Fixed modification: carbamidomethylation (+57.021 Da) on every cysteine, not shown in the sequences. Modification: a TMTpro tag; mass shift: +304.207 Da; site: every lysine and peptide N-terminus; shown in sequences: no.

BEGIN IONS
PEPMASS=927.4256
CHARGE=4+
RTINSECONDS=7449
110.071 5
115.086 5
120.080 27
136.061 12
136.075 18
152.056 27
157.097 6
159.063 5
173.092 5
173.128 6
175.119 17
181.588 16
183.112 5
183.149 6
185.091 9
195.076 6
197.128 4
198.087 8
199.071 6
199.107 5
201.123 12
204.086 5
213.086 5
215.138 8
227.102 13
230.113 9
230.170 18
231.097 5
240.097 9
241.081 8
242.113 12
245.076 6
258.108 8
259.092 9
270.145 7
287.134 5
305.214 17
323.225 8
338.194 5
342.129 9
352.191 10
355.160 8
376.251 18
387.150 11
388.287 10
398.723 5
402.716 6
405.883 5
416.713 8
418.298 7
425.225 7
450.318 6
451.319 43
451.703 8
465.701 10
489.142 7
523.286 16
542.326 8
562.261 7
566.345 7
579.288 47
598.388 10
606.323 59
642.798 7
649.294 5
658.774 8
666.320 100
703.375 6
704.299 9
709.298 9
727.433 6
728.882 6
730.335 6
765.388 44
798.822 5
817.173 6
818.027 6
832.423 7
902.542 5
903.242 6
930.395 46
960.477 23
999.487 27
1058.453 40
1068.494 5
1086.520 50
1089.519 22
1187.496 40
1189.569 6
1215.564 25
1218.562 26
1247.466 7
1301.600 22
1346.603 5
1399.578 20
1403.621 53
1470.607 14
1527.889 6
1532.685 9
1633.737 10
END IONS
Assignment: AM(ox)T(ph)PEQEETASLLSSVTQGMESAYVSPSGYR
How sure: 0.99
Calculated mass: 3705.6752 Da | Mass error: -0.5 ppm | Intensity explained: 65% | Backbone bonds with an ion: 15 of 30 | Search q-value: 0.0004 | From protein: Rab GTPase-binding effector protein 1 (Rabep1, O35551) | Protein positions: 478-508 | Species: Mus musculus | Observed mass: 3705.673 Da | Order not fixed by the main ion series: P4-E5, E8-Q18, A23-Y24, P27-Y30
Peak identities:
| m/z | ion |
|---|---|
| 666.32 | y6 |
| 606.32 | b3-98 |
| 1403.62 | y13 |
| 1086.52 | y10 |
| 579.29 | y5 |
| 930.40 | b5 |
| 765.39 | y7 |
| 1187.50 | b7 |
| 1058.45 | b6 |
| 999.49 | y9 |
| 1218.56 | b8-98 |
| 1215.56 | y11 |
| 960.48 | b6-98 |
| 1089.52 | b7-98 |
| 1399.58 | b9-18 |
| 376.25 | b1 |
| 136.08 | imm Y |
| 305.21 | intact tag |
| 175.12 | y1 |
| 523.29 | b2 |
| 1470.61 | b10-18 |
| 227.10 | internal PE |
| 242.11 | internal PSG |
| 201.12 | internal SL |
| 387.15 | internal EQE |
| 259.09 | internal EE |
| 230.11 | internal TQ |
| 185.09 | internal SP |
| 240.10 | internal EQ-18 |
| 704.30 | b3 |
| 355.16 | internal PEQ |
| 258.11 | internal EQ |
| 241.08 | internal EE-18 |
| 832.42 | b5-98 |
| 562.26 | y5-17 |
| 703.38 | b4-98 |
| 173.13 | internal SL-28 |
| 157.10 | internal SP-28 |
| 1346.60 | y12 |
| 231.10 | internal ET |
| 287.13 | internal TQG |
| 649.29 | y6-17 |
| 183.11 | internal SL-18 |
| 199.11 | internal PE-28 |
| 213.09 | internal ET-18 |
| 173.09 | internal TA |

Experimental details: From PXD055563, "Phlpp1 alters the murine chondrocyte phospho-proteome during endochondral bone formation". Source species: Mus musculus. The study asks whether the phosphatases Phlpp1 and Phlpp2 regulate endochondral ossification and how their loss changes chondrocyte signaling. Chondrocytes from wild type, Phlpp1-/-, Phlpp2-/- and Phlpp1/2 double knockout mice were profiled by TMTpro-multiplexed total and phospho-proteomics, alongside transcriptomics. Peptides were produced with trypsin as the protease. Source instrument: Orbitrap Fusion Lumos.